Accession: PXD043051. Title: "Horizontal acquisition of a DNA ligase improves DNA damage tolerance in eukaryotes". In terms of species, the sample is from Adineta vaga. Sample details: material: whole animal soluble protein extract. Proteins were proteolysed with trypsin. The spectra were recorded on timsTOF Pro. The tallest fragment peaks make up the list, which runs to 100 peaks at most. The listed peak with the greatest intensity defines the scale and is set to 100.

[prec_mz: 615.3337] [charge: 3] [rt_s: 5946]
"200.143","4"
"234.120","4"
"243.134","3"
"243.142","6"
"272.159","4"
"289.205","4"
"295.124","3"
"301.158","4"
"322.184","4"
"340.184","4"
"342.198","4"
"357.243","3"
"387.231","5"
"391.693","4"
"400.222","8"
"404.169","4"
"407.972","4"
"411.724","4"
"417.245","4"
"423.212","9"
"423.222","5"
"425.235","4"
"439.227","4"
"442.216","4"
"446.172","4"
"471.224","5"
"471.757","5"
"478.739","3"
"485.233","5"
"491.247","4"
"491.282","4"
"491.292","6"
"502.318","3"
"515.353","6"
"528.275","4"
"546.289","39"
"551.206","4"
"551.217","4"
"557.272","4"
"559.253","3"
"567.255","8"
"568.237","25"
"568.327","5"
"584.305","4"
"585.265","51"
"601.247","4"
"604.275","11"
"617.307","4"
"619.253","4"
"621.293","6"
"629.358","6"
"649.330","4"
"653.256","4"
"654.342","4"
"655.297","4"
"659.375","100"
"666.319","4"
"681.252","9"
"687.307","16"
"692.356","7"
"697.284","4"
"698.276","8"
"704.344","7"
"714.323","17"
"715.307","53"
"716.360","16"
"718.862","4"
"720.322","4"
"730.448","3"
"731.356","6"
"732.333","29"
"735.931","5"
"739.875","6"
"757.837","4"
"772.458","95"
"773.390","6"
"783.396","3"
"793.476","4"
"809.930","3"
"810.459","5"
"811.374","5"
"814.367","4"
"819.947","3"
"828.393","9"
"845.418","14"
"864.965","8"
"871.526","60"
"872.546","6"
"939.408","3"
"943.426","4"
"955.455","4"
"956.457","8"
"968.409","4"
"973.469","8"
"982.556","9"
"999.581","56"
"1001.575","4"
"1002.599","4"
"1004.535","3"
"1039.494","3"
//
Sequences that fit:
1) QLDNNFIQVLLEELR (prob. 99%)
Formula: C82H134N22O26; Error: -2.5 ppm; Bonds covered: 9 of 14; Observed mass: 1842.979 Da
Labelled peaks: 243.134 is internal-LE, 400.222 is y3-NH3, 417.245 is y3, 471.224 is b4, 491.292 is y8-H2O^2+, 528.275 is y4-H2O, 546.289 is y4, 557.272 is a5, 567.255 is b5-H2O, 568.237 is b5-NH3, 585.265 is b5, 659.375 is y5, 714.323 is b6-H2O, 715.307 is b6-NH3, 732.333 is b6, 772.458 is y6, 828.393 is b7-NH3, 845.418 is b7, 871.526 is y7, 956.457 is b8-NH3, 973.469 is b8, 982.556 is y8-NH3, 999.581 is y8